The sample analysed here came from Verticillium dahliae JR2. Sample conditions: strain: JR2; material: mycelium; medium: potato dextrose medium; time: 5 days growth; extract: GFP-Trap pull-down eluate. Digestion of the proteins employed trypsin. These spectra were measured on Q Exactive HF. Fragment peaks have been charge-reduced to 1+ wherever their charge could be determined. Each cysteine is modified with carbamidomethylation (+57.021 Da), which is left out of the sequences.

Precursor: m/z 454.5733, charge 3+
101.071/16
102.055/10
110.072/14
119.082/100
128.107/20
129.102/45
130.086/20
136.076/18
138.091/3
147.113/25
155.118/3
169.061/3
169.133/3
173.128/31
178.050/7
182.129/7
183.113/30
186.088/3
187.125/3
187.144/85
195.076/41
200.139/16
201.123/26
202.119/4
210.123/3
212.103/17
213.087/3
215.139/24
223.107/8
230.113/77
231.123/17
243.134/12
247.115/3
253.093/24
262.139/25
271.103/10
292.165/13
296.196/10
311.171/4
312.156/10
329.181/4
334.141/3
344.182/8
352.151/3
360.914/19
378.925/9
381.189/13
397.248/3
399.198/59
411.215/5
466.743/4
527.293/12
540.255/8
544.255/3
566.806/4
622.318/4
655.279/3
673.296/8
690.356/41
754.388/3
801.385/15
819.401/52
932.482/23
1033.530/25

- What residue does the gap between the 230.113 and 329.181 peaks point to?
  The spacing comes out at 99.068. That corresponds to valine (V), residue mass 99.068.

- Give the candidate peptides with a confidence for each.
  TQVTIEYKHDK 99%

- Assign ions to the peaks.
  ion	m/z
y1	147.113
y2	262.139
y3	399.198
y4	527.293
y5	690.356
y6	819.401
y7	932.482
y7++	466.743
y8	1033.530
y9++	566.806
b2	230.113
b3	329.181
y1-H2O	129.102
y1-NH3	130.086
y3-H2O	381.189
y6-H2O	801.385
y10-NH3++	622.318
b2-H2O	212.103
b2-NH3	213.087
b3-H2O	311.171
b3-NH3	312.156
a2	202.119
internal VT-CO	173.128
internal VT-H2O	183.113
internal TI-CO	187.144
internal VT	201.123
internal TI	215.139
internal IE	243.134
internal HD	253.093
internal YK	292.165
internal TIE	344.182
internal YKHD	544.255
imm(Q)	101.071
imm(E)	102.055
imm(H)	110.072
imm(Y)	136.076

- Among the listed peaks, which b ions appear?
  b2 and b3.

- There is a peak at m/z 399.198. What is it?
  What appears at m/z 399.198 is y3, namely the last 3 residues (HDK), charge 1+.